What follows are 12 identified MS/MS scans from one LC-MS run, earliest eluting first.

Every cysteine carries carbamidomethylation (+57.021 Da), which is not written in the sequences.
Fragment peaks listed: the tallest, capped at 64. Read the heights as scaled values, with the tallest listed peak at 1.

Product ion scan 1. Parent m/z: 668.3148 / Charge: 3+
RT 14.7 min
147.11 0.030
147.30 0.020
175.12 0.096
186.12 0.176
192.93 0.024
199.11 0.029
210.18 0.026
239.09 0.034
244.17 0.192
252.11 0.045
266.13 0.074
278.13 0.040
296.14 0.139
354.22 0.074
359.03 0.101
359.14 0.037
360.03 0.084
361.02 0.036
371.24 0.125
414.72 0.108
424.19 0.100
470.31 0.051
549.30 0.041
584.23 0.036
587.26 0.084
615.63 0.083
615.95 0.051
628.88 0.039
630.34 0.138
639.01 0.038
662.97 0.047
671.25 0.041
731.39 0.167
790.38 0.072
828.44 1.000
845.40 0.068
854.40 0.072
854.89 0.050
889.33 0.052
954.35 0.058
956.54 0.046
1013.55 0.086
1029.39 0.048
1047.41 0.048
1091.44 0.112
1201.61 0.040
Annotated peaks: y1 (175.12), y3 (371.24), y3²⁺ (186.12), y4 (470.31), y5 (630.34), y6 (731.39), y7 (828.44), y7²⁺ (414.72), y8 (956.54), y9 (1013.55), y14²⁺ (790.38), y15²⁺ (854.40), b3 (296.14), b4 (424.19), b5 (584.23), b6 (671.25), b8 (889.33), b10 (1047.41), y3-NH3 (354.22), y10-NH3²⁺ (549.30), y15-H2O²⁺ (845.40), b3-H2O (278.13), b10-H2O (1029.39), internal-PT (199.11), internal-HQ (266.13), internal-PTC (359.14)
Peptide candidates:
1. TGHQCSMSTGKPTCVPVR | 99%
Chemical formula: C80H135N27O27S3 | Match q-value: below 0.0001 | Order taken from the database: T1-H3, M7-S8, P16-V17

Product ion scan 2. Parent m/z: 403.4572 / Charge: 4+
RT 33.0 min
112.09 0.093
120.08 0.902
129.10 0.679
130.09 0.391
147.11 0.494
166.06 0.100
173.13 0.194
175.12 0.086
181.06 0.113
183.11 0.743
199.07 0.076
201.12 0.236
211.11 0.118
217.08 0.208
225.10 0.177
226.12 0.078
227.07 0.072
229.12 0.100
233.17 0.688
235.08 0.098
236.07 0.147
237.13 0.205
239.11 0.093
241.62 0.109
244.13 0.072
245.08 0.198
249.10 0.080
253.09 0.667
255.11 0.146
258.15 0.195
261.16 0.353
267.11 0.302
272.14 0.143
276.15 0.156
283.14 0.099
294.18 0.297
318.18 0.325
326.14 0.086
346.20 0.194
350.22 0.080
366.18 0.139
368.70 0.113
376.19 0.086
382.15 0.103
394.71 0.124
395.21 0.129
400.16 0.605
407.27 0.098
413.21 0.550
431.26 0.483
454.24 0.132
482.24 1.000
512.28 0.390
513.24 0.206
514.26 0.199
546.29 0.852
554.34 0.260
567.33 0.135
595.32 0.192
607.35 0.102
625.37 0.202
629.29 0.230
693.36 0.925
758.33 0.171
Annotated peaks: y1 (147.11), y2 (276.15), y3 (413.21), y4 (512.28), y5 (625.37), b2 (229.12), y1-H2O (129.10), y1-NH3 (130.09), y2-H2O (258.15), y3-H2O (395.21), y5-H2O (607.35), y6-H2O²⁺ (368.70), b2-H2O (211.11), b3-H2O (326.14), b4-H2O (482.24), b4-H2O²⁺ (241.62), b5-H2O (595.32), a2 (201.12), internal-LVH (350.22), internal-VHE (366.18), internal-DRLE (514.26), imm. R-NH3 (112.09)
Peptide candidates:
1. EVDRLEDELVHEK | 99%
Chemical formula: C68H111N19O26 | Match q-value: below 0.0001 | Order taken from the database: E1-V2, D3-E8
Likely interfering peptide: IFDLGNK, charge 2, m/z 403.72; its peaks: b2 (261.16), y3 (318.18), b3 (376.19), y4 (431.26), b5 (546.29), y6 (693.36)

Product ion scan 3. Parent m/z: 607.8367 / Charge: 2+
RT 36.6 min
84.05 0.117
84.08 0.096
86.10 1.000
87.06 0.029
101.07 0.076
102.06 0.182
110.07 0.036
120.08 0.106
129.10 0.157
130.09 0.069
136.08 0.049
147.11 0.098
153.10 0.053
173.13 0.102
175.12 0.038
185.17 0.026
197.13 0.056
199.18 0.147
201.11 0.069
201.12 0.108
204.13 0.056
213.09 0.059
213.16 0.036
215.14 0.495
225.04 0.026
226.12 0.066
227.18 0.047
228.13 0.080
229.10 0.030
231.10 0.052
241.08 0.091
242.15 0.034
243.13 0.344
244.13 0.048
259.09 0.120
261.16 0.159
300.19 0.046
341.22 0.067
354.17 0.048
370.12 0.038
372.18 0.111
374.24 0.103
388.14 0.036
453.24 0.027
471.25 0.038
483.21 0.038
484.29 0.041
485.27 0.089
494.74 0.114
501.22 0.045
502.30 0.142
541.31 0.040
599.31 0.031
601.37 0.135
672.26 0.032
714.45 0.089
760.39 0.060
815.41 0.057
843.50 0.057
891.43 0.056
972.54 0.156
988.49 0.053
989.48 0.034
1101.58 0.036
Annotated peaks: y1 (147.11), y2 (261.16), y3 (374.24), y4 (502.30), y5 (601.37), y6 (714.45), y7 (843.50), y8 (972.54), y9 (1101.58), b2 (243.13), b3 (372.18), b4 (501.22), y1-H2O (129.10), y1-NH3 (130.09), y4-H2O (484.29), y4-NH3 (485.27), b3-H2O (354.17), b4-H2O (483.21), a2 (215.14), internal-LV-CO (185.17), internal-LV (213.16), internal-VQ (228.13), internal-EE-CO (231.10), internal-EE-H2O (241.08), internal-QI (242.15), internal-EE (259.09), internal-LVQ (341.22), internal-EEE-H2O (370.12), internal-EEE (388.14), imm. E-H2O (84.05), imm. K-NH3 (84.08), imm. L/I (86.10), imm. N (87.06), imm. Q (101.07), imm. E (102.06)
Peptide candidates:
1. LEEELVQINK | 99%
Chemical formula: C53H91N13O19 | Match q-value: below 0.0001 | Order taken from the database: none

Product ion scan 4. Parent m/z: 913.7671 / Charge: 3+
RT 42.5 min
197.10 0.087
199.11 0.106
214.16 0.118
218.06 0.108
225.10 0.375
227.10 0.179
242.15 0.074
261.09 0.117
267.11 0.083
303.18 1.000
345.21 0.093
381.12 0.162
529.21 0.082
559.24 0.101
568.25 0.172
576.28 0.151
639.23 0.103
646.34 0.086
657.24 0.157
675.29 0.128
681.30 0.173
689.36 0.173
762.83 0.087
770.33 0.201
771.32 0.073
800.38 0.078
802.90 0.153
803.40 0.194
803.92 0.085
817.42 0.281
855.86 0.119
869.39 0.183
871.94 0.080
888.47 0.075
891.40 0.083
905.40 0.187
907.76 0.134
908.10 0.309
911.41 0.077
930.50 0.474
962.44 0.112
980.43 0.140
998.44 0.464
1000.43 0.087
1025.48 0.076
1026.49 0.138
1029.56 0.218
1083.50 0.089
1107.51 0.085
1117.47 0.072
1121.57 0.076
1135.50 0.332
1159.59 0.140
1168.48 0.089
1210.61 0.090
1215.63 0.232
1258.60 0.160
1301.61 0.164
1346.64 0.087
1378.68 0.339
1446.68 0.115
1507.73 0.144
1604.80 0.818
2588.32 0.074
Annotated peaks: y2 (303.18), y5 (576.28), y6 (689.36), y7 (817.42), y8 (930.50), y9 (1029.56), y11 (1215.63), y12 (1378.68), y13 (1507.73), y14 (1604.80), y14²⁺ (802.90), y23²⁺ (1301.61), b2 (225.10), b6 (657.24), b7 (770.33), b8 (869.39), b9 (998.44), b10 (1135.50), b10²⁺ (568.25), b12²⁺ (681.30), b13²⁺ (762.83), b15²⁺ (855.86), b16²⁺ (905.40), y5-NH3 (559.24), y7-NH3 (800.38), b6-H2O (639.23), b9-H2O (980.43), b10-H2O (1117.47), a2 (197.10), a10 (1107.51), parent-H2O³⁺ (907.76), parent-NH3³⁺ (908.10), internal-PE-CO (199.11), internal-IQ-CO (214.16), internal-PE (227.10), internal-IQ (242.15), internal-EH (267.11), internal-PEYGEV (675.29), y14²⁺ 13C (803.40)
Peptide candidates:
1. HSCNGTIVEHPEYGEVIQLTGDQR | 99%
Chemical formula: C115H179N35O41S | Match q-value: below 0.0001 | Order taken from the database: C3-T6, G14-E15, T20-D22, Q23-R24

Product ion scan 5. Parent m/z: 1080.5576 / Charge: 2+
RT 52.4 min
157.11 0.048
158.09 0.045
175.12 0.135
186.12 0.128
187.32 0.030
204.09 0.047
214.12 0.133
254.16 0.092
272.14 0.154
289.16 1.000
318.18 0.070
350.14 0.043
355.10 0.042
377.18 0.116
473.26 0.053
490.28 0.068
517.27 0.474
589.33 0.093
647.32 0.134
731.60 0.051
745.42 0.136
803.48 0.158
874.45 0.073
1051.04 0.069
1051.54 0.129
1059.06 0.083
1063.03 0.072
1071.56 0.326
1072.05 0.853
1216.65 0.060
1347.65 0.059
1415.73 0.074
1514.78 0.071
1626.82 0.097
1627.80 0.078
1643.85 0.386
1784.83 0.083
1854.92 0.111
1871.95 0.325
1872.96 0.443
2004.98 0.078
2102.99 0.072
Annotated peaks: y1 (175.12), y2 (289.16), y4 (517.27), b2 (254.16), b5 (647.32), b8 (874.45), b13 (1415.73), b15 (1643.85), b17 (1871.95), y1-H2O (157.11), y1-NH3 (158.09), y2-NH3 (272.14), b15-NH3 (1626.82), b17-NH3 (1854.92), parent-H2O²⁺ (1071.56), parent-NH3²⁺ (1072.05), internal-NV-CO (186.12), internal-NV (214.12), b17 13C (1872.96)
Peptide candidates:
1. RPYTEGLGLSNVQIDLDNR | 90%
Chemical formula: C92H150N28O32 | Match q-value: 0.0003 | Order taken from the database: R1-P2, Y3-E5, G6-G8, L9-Q13, I14-D15, L16-D17

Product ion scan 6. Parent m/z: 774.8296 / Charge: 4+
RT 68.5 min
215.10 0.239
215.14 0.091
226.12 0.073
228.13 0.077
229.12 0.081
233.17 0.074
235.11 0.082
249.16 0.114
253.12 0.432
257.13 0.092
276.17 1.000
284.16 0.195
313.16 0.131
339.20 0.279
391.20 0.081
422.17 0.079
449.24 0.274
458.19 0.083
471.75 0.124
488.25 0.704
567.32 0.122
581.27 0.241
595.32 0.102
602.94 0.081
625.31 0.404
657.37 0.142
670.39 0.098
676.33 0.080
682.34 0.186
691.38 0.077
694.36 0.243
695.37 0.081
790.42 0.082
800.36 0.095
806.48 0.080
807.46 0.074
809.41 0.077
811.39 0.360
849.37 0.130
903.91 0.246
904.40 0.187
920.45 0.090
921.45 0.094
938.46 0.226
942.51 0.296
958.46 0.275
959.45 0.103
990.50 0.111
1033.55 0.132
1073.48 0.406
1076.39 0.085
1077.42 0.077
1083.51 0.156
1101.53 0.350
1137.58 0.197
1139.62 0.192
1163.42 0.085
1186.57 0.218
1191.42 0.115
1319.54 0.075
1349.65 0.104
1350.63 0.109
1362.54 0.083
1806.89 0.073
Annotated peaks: y2 (276.17), y3 (391.20), y4 (488.25), y5 (625.31), y5²⁺ (313.16), y6 (811.39), y7 (958.46), y8 (1073.48), y9 (1186.57), y10 (1349.65), y15²⁺ (903.91), y15³⁺ (602.94), b2 (215.10), internal-PGSSE (458.19)
Peptide candidates:
1. VDGSDFEGHCWPGSSEYLDFWHPDTR | 90%
Chemical formula: C138H182N36O45S | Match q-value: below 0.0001 | Order taken from the database: V1-D2, G3-W11, P12-E16, T25-R26

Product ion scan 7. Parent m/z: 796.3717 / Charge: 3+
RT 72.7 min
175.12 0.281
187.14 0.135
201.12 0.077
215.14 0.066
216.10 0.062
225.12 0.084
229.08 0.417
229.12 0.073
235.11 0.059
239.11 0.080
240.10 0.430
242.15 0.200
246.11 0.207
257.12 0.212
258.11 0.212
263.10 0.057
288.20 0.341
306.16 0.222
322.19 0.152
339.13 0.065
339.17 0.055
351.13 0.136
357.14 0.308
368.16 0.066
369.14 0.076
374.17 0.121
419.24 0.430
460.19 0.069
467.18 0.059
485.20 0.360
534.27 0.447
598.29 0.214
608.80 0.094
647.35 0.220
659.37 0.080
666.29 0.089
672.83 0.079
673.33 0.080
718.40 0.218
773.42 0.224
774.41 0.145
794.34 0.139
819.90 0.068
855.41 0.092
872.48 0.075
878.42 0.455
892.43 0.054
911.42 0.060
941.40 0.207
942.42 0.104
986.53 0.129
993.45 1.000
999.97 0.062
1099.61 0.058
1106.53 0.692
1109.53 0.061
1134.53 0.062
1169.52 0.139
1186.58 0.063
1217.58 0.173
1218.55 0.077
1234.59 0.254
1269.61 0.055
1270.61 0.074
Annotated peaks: y1 (175.12), y2 (322.19), y5 (666.29), y6 (794.34), y7 (941.40), y9 (1169.52), y15²⁺ (878.42), b2 (216.10)
Peptide candidates:
1. NTEGETISTATLDIFQNDDFR | 90%
Chemical formula: C101H155N27O40 | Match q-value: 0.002 | Order taken from the database: N1-T2, E3-T6, I7-L12, D13-I14, N17-D19

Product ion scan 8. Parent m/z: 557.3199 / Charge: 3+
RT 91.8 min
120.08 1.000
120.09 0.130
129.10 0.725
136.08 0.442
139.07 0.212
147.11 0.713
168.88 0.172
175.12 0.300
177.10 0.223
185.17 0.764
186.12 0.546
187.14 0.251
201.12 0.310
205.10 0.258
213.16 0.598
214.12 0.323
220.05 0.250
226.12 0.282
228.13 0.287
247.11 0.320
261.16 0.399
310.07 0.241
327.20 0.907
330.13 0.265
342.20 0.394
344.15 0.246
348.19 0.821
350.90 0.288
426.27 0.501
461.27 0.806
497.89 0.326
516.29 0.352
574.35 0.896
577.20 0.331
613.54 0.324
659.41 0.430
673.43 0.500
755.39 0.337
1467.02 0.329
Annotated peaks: y1 (147.11), y2 (261.16), y3 (348.19), y4 (461.27), y5 (574.35), y6 (673.43), b2 (213.16), b3 (327.20), b4 (426.27), b7 (755.39), y1-H2O (129.10), a2 (185.17), internal-NV-CO (186.12), internal-LS (201.12), internal-NV (214.12), internal-LN (228.13), internal-IEV (342.20)
Peptide candidates:
1. VLNVVDDIEVLLSNK | 99%
Chemical formula: C74H128N18O25 | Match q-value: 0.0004 | Order taken from the database: V1-L2, V5-D7, I8-E9

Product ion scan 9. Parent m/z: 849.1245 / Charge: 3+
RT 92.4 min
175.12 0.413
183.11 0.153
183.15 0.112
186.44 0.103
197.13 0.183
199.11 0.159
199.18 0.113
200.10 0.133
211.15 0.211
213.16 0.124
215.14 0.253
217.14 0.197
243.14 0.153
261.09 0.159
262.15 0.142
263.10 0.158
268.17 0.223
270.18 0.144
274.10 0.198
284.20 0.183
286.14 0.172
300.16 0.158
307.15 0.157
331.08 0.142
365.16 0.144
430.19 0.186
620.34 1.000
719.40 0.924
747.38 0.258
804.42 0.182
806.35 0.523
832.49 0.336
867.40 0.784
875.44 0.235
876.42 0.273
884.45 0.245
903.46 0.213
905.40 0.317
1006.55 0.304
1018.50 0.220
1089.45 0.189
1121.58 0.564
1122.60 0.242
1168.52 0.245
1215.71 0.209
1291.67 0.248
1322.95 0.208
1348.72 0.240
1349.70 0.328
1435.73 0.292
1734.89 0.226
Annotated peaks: y1 (175.12), y2 (262.15), y6 (620.34), y7 (719.40), y8 (832.49), y10 (1006.55), y11 (1121.58), y13 (1291.67), y14 (1348.72), y15 (1435.73), b9 (884.45), a2 (217.14), internal-PIG (268.17), internal-IGV (270.18), internal-SDA (274.10), internal-GLD (286.14)
Peptide candidates:
1. LMSDAPIGVLLSGGLDSSLVSSIASR | 90%
Chemical formula: C109H189N29O38S | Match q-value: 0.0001 | Order taken from the database: L1-V9, G14-L15, S21-A24

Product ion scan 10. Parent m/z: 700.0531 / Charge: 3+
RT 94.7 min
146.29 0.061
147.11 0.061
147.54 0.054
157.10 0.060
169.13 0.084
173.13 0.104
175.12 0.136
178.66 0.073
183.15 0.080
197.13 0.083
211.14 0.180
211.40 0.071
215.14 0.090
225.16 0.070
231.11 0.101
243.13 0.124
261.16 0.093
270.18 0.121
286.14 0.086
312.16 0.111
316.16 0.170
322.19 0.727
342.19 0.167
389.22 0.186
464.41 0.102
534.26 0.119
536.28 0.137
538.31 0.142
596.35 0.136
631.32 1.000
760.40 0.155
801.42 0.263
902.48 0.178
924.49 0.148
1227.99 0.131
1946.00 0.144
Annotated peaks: y1 (175.12), y2 (322.19), y4 (534.26), y5 (631.32), y5²⁺ (316.16), y7 (801.42), y8 (902.48), b2 (157.10), b3 (270.18), internal-PV-CO (169.13), internal-PL-CO (183.15), internal-PV (197.13), internal-PL (211.14), internal-LT (215.14), internal-LE (243.13), internal-PLM (342.19), internal-PVPLM (538.31)
Peptide candidates:
1. GVLEFPVPLMLTGIPPDFR | 90%
Chemical formula: C100H156N22O25S | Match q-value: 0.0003 | Order taken from the database: G1-V2, E4-L11, G13-I14, P16-D17

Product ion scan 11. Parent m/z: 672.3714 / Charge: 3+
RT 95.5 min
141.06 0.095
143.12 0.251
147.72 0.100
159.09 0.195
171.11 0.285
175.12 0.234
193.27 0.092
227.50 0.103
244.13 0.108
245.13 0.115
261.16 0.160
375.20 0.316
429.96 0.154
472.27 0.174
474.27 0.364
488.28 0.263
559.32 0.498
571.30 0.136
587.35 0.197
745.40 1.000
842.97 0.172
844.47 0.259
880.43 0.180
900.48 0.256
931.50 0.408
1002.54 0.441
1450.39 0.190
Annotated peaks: y1 (175.12), y4 (488.28), y5 (559.32), y6 (745.40), y7 (844.47), y8 (931.50), y9 (1002.54), b2 (171.11), b10 (900.48), a2 (143.12), imm. W (159.09)
Peptide candidates:
1. AVASNVSSALIASVWAALER | 90%
Chemical formula: C89H147N25O28 | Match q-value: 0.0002 | Order taken from the database: A1-V2, A3-L10, A17-E19

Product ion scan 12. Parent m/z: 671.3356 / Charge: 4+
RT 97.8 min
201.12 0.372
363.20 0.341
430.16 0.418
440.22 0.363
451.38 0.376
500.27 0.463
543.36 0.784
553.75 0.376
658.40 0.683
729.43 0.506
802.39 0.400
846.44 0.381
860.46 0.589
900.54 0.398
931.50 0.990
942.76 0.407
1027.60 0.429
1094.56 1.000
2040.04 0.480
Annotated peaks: y5 (543.36), y6 (658.40), y7 (729.43), y8 (860.46), y9 (931.50), y10 (1094.56), b2 (201.12), b5 (500.27)
Peptide candidates:
1. LSLADAGDGLEDANFVYAMADAAILR | 90%
Chemical formula: C117H184N30O40S | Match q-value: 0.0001 | Order taken from the database: L1-S2, L3-D5, A6-V16, A22-R26

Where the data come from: The enzyme used for digestion was trypsin. Tandem mass spectra were obtained by HCD.